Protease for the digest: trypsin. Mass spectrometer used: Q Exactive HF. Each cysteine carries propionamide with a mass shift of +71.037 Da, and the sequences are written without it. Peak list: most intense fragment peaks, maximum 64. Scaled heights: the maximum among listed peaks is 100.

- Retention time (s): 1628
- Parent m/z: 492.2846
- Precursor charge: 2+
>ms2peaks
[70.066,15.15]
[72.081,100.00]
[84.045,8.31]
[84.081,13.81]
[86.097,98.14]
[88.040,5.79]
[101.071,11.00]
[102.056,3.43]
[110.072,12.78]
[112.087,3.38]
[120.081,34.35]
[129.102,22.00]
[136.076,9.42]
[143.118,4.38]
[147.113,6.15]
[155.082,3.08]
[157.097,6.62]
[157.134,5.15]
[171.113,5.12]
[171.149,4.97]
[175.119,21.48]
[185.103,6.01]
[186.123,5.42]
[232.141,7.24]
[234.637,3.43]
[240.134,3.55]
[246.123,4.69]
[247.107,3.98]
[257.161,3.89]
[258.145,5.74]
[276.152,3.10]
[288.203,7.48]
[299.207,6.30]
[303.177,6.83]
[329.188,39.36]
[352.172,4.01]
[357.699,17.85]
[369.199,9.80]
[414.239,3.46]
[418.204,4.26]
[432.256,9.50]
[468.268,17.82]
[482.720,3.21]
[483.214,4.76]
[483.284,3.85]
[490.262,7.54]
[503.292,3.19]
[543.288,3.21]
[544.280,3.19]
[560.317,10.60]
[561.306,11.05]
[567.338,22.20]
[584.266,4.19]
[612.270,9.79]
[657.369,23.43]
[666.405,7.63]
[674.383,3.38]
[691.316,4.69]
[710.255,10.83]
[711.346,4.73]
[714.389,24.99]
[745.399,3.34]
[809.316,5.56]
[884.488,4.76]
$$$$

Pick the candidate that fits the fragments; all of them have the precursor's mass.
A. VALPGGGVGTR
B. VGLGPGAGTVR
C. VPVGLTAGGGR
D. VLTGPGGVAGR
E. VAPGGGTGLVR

Candidate B: VGLGPGAGTVR.

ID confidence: very strong, 99%
Fragment matches:
72.081,Imm-V
86.097,Imm-L/I
329.188,y7++
714.389,y8
657.369,y7
129.102,a2
175.119,y1
357.699,y8++
70.066,Imm-P
560.317,y6
432.256,y4
157.097,b2
258.145,int(GTV)
171.113,int(GL)
884.488,y10
143.118,int(GL-CO)
257.161,y2-NH3
483.284,precursor-H2O++
240.134,int(GTV-H2O)
414.239,y9++
112.087,Imm-R-NH3
543.288,y6-NH3
503.292,y5
155.082,int(GP)